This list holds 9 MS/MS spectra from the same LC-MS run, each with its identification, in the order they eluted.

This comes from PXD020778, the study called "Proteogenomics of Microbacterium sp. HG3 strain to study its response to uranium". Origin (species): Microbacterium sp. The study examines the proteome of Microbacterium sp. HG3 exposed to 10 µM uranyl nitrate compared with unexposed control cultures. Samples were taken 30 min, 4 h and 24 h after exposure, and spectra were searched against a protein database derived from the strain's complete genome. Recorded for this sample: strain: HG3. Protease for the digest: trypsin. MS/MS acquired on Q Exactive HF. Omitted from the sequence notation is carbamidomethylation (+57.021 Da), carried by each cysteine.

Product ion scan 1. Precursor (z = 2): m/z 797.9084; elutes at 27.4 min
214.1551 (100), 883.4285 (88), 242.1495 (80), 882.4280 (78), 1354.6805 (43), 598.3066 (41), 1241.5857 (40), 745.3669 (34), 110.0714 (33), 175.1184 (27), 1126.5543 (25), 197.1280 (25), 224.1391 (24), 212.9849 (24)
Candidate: QLLDSGVHFGHQTR (confidence 90%)
Annotated peaks:
214.16	a2+
883.43	y7+ M+1
242.15	b2+
882.43	y7+
598.31	y5+
745.37	y6+
110.07	immonium H
175.12	y1+
224.14	b2-H2O+

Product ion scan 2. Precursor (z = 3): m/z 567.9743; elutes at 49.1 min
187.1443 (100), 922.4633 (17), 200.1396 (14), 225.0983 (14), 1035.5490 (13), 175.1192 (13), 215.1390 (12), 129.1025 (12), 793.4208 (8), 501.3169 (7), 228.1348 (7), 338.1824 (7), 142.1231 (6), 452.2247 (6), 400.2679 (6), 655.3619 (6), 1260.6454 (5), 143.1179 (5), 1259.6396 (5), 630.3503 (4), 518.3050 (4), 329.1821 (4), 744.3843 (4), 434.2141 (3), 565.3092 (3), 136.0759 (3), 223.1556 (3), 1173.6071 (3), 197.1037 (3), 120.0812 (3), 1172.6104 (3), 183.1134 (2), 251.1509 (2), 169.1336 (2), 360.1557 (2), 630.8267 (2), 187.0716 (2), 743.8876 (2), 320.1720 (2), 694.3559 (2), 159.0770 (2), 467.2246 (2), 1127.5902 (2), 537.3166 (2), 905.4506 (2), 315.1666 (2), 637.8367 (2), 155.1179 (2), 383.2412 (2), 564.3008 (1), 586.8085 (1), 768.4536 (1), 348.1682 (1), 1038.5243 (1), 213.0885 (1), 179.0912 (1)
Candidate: DAIKFPDFIHSQKR (confidence 90%)
Annotated peaks:
175.12	y1+
655.36	y5+
518.31	y4+
120.08	immonium F
187.07	b2+
159.08	a2+
1127.59	y9+
637.84	y10++
564.30	y9++
768.45	y6+

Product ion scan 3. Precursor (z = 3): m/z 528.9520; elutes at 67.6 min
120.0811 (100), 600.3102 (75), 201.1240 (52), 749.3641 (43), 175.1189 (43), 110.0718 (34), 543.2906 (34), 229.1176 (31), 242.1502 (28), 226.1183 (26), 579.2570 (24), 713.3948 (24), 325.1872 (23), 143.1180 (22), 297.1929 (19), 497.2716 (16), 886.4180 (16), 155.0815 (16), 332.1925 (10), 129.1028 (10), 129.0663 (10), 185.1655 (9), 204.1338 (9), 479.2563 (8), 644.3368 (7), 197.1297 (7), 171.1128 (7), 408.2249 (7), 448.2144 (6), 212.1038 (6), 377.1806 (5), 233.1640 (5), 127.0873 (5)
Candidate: VEPGAVTAFLGPNGAGK (confidence 90%)
Annotated peaks:
120.08	immonium F
600.31	y7+
201.12	a2+
543.29	y6+
229.12	b2+
226.12	int(PGA)
713.39	y8+
325.19	int(PGAV)
143.12	int(AV-CO)
497.27	int(PGAVTA)
155.08	int(PG)
332.19	y4+
129.10	y1-H2O+
204.13	y2+
171.11	int(AV)
212.10	int(PN)
127.09	int(PG-CO)
Further peaks fit a co-eluting peptide: AGIVDLEHGIMASDR (3+), giving b2+ 129.07, y1+ 175.12, b3+ 242.15, y3+ 377.18, y4+ 448.21, y5+ 579.26, y7+ 749.36, y8+ 886.42

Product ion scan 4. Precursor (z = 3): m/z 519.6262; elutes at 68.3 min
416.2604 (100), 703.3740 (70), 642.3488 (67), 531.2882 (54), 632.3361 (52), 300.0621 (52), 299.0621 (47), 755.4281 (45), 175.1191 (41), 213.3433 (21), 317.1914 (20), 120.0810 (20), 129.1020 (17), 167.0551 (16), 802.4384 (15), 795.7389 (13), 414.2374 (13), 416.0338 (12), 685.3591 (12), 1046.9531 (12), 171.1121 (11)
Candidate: DGKLDILVATDVAAR (confidence 99%)
Annotated peaks:
416.26	y4+
703.37	y7+
642.35	b6+
531.29	y5+
632.34	y6+
755.43	b7+
175.12	y1+
317.19	y3+
802.44	y8+
414.24	b4+
685.36	y7-H2O+
171.11	int(VA)

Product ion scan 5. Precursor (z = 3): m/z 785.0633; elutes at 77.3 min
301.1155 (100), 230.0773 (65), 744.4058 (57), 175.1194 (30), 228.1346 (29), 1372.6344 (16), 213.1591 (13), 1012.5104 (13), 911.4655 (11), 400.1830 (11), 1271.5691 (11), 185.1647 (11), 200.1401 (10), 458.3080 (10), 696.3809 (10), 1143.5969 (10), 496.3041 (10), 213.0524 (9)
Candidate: NDAVLNILGATSGDTGSAAEHALR (confidence 90%)
Annotated peaks:
301.12	b3+
230.08	b2+
175.12	y1+
228.13	int(LN)
1372.63	y14+
213.16	int(VL)
1012.51	y10+
911.47	y9+
400.18	b4+
185.16	int(VL-CO)
200.14	int(LN-CO)
696.38	y6+
496.30	y4+
213.05	b2-NH3+

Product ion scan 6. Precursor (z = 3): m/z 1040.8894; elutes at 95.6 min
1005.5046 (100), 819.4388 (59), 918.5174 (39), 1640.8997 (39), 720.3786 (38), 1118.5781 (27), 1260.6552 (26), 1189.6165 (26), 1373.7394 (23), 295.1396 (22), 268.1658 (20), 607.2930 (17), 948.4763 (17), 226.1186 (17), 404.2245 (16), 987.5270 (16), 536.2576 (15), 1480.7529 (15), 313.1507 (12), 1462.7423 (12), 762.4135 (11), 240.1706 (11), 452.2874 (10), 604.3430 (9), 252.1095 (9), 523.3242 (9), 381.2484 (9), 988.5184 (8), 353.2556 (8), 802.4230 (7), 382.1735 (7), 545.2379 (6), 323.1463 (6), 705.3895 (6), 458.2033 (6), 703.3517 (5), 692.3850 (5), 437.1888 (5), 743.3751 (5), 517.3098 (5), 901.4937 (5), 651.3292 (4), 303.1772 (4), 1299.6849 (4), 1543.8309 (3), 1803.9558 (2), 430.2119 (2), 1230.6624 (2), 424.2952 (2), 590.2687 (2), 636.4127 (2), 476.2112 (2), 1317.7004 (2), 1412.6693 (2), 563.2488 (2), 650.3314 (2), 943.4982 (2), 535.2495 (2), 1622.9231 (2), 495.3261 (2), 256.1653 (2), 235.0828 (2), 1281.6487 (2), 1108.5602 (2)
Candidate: NHANVAIVVSPQSYPGIIAAIGEGGTSLTQR (confidence 99%)
Annotated peaks:
1005.50	y10+
918.52	b9+
1640.90	y17+
720.38	b7+
1118.58	y11+
1260.66	y13+
1189.62	y12+
1373.74	y14+
295.14	int(SPQ-H2O)
268.17	int(PGI)
607.29	b6+
948.48	y9+
226.12	int(PQ)
404.22	y3+
536.26	b5+
1480.75	b14+
313.15	int(SPQ)
1462.74	b14-H2O+
762.41	y7+
452.29	int(PGIIA)
604.34	y5+
252.11	b2+
523.32	int(PGIIAA)
381.25	int(PGII)
988.52	b10-NH3+
802.42	b8-NH3+
323.15	b3+
705.39	y6+
703.35	b7-NH3+
692.39	a7+
437.19	b4+
517.31	y4+
901.49	b9-NH3+
303.18	y2+
1299.68	b13-H2O+
1543.83	y16+
1803.96	y18+
1230.66	b12+
590.27	b6-NH3+
476.21	int(PQSY)
1317.70	b13+
256.17	int(IAA)
235.08	b2-NH3+

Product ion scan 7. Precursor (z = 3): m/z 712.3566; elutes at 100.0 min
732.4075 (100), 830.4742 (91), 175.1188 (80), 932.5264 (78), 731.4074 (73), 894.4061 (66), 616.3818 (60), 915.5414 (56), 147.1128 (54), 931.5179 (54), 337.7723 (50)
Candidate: M[+15.9949]DKLGADFYFTVDTIINR (confidence 90%)
Annotated peaks:
830.47	y7+
175.12	y1+
731.41	y6+
894.41	b8+
616.38	y5+
931.52	y8+

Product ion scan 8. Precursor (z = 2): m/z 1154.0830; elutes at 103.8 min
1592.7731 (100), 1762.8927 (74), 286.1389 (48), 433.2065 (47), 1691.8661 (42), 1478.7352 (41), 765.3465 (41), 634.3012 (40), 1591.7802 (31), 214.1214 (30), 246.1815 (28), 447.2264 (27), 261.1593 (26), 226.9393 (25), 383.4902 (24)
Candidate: GVEFIAVNTDAQALLMSDADVK (confidence 90%)
Annotated peaks:
286.14	b3+
433.21	b4+
765.35	y7+
634.30	y6+
1591.78	y15+
246.18	y2+

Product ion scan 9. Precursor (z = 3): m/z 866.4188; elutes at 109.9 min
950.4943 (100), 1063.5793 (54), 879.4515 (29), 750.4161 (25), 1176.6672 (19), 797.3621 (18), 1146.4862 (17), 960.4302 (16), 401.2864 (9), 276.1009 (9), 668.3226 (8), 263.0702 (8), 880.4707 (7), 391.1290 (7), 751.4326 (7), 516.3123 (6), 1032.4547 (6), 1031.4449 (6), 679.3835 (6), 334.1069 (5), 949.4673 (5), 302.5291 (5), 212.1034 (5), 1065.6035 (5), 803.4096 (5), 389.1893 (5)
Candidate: M[+15.9949]VHNGIEYADM[+15.9949]QLIAEAYDLIR (confidence 99%)
Annotated peaks:
950.49	y8+
1063.58	y9+
879.45	y7+
750.42	y6+
1176.67	y10+
797.36	b7+
1146.49	b10+
960.43	b8+
401.29	y3+
276.10	int(M[+15.9949]Q)
668.32	b6+
263.07	int(DM[+15.9949])
391.13	int(DM[+15.9949]Q)
516.31	y4+
1032.45	b18-H2O++
1031.44	b9+
679.38	y5+
334.11	int(ADM[+15.9949])